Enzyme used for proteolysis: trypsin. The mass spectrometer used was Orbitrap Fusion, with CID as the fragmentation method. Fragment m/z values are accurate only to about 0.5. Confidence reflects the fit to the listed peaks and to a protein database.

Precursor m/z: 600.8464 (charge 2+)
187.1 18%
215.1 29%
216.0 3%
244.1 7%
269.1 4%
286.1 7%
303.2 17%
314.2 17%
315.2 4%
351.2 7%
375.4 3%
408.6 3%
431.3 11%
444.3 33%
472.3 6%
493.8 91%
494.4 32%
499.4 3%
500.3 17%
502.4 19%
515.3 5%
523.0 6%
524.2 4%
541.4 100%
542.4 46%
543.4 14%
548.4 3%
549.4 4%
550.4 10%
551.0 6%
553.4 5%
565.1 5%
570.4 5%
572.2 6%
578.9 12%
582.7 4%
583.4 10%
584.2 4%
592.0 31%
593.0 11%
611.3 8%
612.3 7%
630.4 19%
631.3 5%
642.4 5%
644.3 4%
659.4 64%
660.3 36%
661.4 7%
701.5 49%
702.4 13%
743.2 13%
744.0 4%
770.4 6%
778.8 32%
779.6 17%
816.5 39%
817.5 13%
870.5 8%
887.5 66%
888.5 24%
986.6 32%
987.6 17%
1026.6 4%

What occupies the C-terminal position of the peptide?
Arginine, i.e. R.

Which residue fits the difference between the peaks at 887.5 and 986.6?
Difference 99.1, in line with valine (V) (residue mass 99.1).

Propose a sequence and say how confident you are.
TLVADAQAKGAR [99%]

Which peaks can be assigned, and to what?
ion	m/z
a2	187.1
b2	215.1
y3	303.2
b3	314.2
y7 2+	351.2
y4	431.3
y9 2+	444.3
a5	472.3
y10 2+	493.8
b5	500.3
y5	502.4
y11 2+	550.4
b6-H2O	553.4
prec-H2O 2+	592.0
y6	630.4
y6 isotope	631.3
y7	701.5
y7 isotope	702.4
b8	770.4
y8	816.5
y8 isotope	817.5
y9-NH3	870.5
y9	887.5
y9 isotope	888.5
y10	986.6
y10 isotope	987.6
b11	1026.6

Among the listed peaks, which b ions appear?
b2, b3, b5, b8 and b11.

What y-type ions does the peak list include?
y3, y4, y5, y6, y7, y8, y9, y10 and y11.

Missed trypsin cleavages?
The chain stayed uncut after K9, which makes 1.